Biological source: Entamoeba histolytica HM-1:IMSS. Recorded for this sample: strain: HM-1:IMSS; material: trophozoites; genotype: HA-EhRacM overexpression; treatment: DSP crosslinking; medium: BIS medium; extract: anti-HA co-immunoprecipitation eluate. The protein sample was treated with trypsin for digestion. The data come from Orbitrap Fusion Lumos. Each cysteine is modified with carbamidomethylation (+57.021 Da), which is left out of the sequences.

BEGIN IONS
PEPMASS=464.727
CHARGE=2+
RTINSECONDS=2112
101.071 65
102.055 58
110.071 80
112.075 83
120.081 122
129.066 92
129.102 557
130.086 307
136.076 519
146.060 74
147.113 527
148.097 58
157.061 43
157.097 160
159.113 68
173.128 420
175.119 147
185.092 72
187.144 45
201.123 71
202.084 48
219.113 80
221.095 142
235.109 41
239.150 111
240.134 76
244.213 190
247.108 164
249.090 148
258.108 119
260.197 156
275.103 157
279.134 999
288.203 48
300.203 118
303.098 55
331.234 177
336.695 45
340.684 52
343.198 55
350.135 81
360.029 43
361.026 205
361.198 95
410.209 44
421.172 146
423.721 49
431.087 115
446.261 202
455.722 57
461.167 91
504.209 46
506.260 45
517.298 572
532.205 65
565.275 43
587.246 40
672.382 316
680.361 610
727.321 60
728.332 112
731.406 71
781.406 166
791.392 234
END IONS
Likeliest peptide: M(ox)TYADAIK
Assignment confidence: 0.99
Modifications: oxidation on M1; Chemical formula: C40H65N9O14S; Monoisotopic mass: 927.4372 Da; Protein's organism: Entamoeba histolytica; Precursor neutral mass: 927.439 Da; Stretches of unproven order: none
Fragment ions:
mz,ion
129.102,y1-H2O+
130.086,y1-NH3+
136.076,Imm-Y
147.113,y1+
185.092,b2-CH4SO+
221.095,a2+
249.090,b2+
258.108,int(ADA)
260.197,y2+
331.234,y3+
340.684,y6++
350.135,int(YAD)
421.172,int(YADA)
446.261,y4+
455.722,prec-H2O++
517.298,y5+
680.361,y6+
781.406,y7+